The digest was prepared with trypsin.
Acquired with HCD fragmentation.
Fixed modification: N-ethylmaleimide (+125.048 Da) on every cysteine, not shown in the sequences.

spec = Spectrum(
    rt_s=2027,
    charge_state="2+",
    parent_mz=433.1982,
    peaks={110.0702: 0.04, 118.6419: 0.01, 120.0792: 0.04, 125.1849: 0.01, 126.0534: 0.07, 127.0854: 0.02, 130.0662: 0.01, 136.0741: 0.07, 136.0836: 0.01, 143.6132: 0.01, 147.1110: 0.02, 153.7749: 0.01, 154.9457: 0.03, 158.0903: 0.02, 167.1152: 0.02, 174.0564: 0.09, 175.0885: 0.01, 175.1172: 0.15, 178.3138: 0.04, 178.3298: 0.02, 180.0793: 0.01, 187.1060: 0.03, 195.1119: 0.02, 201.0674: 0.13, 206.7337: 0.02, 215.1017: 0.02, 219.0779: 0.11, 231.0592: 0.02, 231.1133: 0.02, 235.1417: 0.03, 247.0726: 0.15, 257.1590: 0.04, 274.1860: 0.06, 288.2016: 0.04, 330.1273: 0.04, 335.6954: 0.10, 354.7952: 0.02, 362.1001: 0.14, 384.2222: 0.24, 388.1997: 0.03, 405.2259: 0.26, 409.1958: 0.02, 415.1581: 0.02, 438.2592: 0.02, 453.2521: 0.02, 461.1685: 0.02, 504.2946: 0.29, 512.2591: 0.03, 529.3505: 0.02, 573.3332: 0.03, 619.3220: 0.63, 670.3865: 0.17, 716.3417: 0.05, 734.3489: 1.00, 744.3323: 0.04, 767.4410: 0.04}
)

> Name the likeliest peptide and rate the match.
MDDVMVR, probability 0.99

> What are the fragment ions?
- 175.1172: y1
- 274.1860: y2
- 405.2259: y3
- 504.2946: y4
- 619.3220: y5
- 734.3489: y6
- 247.0726: b2
- 362.1001: b3
- 461.1685: b4
- 158.0903: y1-NH3
- 257.1590: y2-NH3
- 388.1997: y3-NH3
- 716.3417: y6-H2O
- 219.0779: a2
- 187.1060: int DV-CO
- 215.1017: int DV
- 231.0592: int DD
- 231.1133: int VM
- 330.1273: int DDV

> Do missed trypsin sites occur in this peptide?
No missed sites.

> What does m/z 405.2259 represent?
It is y3 at m/z 405.2259: the last 3 residues (MVR), charge 1+.

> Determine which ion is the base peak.
You are looking at y6 at m/z 734.3489, which corresponds to the last 6 residues (DDVMVR), charge 1+.